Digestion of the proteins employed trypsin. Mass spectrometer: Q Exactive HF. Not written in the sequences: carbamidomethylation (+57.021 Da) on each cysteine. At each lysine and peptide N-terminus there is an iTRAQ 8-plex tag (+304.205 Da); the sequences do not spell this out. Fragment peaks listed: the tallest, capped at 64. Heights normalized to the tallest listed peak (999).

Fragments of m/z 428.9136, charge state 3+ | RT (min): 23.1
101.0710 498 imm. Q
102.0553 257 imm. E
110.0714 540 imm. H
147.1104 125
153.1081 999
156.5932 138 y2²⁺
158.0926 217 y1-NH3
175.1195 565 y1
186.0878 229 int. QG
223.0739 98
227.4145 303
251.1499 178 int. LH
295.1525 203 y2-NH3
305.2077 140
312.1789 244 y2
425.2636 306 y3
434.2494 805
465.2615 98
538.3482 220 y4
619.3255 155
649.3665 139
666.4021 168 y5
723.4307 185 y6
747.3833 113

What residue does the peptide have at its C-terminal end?
R = arginine.

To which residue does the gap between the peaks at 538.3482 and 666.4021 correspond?
Taking the difference yields 128.0539, in agreement with glutamine (Q), residue mass 128.0586.

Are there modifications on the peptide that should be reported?
Negative.

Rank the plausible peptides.
EQGQLLHR (high)

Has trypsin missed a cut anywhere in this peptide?
No, none.

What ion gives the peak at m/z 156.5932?
It is y2²⁺ at m/z 156.5932: the last 2 residues (HR), charge 2+.

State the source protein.
Rho guanine nucleotide exchange factor 40 (ARHGEF40, A0A452G5T1), residues 1267 to 1274 (other genes whose proteins hold it: 4).